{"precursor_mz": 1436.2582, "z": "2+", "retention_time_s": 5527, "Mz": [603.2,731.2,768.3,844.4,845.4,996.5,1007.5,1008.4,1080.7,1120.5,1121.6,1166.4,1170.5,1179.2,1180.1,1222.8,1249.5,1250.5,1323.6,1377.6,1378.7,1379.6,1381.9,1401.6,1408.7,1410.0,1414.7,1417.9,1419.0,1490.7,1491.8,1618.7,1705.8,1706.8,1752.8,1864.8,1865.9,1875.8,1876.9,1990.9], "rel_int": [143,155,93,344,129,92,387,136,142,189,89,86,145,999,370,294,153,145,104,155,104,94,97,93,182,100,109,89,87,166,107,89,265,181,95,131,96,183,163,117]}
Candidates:
* (cam)-LGSLSPGVLDGLSQLQELYLQNNDLK, 55%
Neutral mass: 2870.502 Da
Matched peaks: y5 603.2, y6 731.2, b8 768.3, y7 844.4, y7 M+1 845.4, b10 996.5, y8 1007.5, y8 M+1 1008.4, y9 1120.5, y9 M+1 1121.6, b12 1166.4, y21^2 1179.2, y22^2 1222.8, y10 1249.5, y10 M+1 1250.5, y11 1377.6, y11 M+1 1378.7, y12 1490.7, y12 M+1 1491.8, y13 1618.7, y14 1705.8, y14 M+1 1706.8, b18 1864.8, b18 M+1 1865.9, y16 1875.8, y16 M+1 1876.9, y17 1990.9

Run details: The protease here was trypsin. Fragmentation technique: CID. The fragment scans are low resolution (about ±0.5 m/z).